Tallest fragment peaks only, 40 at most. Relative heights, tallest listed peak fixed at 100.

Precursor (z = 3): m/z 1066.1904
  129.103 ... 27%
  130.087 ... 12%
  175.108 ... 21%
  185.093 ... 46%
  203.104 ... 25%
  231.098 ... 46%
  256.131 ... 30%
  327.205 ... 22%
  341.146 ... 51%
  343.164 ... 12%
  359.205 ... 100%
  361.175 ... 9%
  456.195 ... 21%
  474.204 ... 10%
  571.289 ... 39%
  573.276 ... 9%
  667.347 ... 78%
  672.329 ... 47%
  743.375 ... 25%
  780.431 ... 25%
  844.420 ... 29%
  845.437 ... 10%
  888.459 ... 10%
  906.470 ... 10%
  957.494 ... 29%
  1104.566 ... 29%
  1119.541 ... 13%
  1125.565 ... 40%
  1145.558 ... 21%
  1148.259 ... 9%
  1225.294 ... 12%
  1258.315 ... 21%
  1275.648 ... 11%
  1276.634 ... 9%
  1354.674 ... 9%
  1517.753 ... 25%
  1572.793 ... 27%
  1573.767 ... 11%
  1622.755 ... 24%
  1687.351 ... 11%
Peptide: (carb)-TTASMVSVLPQDPTQPC(cam)VHFLTATPDPSR
Match confidence: fairly high, 90%
Modifications: carbamylation on the N-terminus and carbamidomethylation on C17 | Calculated mass: 3195.5329 Da | Source protein: Secernin-2 (SCRN2, Q96FV2) | Protein positions: 285-313 | Organism: Homo sapiens | Residues whose order the peaks leave open: T1-H19, P25-D26, P27-R29
Assignments:
* 341.146 = PQD internal
* 359.205 = y3+
* 571.289 = y5+
* 672.329 = y6+
* 743.375 = y7+
* 844.420 = y8+
* 957.494 = y9+
* 1104.566 = y10+
* 1517.753 = y28-H2O++

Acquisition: Organism(s): Homo sapiens. Protease for the digest: trypsin. Fragmentation | HCD.